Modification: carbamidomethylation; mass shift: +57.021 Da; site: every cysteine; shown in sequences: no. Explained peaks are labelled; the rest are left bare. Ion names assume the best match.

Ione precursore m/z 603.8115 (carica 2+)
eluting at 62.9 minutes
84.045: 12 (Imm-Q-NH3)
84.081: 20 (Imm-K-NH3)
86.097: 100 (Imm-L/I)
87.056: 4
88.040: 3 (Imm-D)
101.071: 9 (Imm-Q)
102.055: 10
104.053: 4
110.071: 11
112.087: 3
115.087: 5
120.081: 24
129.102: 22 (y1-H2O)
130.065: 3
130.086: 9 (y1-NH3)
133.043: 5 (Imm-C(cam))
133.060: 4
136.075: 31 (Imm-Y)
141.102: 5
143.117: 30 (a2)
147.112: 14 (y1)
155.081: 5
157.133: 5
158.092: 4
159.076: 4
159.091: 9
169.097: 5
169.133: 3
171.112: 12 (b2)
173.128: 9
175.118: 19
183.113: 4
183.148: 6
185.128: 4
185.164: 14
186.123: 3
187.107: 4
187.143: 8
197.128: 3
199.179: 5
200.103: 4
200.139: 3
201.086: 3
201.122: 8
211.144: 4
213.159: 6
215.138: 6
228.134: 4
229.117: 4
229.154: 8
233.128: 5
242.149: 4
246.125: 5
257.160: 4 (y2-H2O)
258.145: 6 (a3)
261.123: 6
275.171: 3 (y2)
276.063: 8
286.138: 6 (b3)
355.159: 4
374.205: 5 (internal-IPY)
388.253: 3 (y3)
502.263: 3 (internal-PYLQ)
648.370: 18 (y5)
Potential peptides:
  GLDCIPYLQK, 99%
Modified residues: only the fixed ones
Calculated monoisotopic mass: 1205.6114 Da
Share of listed intensity explained: 54%
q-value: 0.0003
Stretches of unproven order: G1-L2, C4-I5, P6-Y7

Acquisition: The sample material stems from Phaeocystis antarctica. Cleavage enzyme: trypsin. MS instrument: Q Exactive.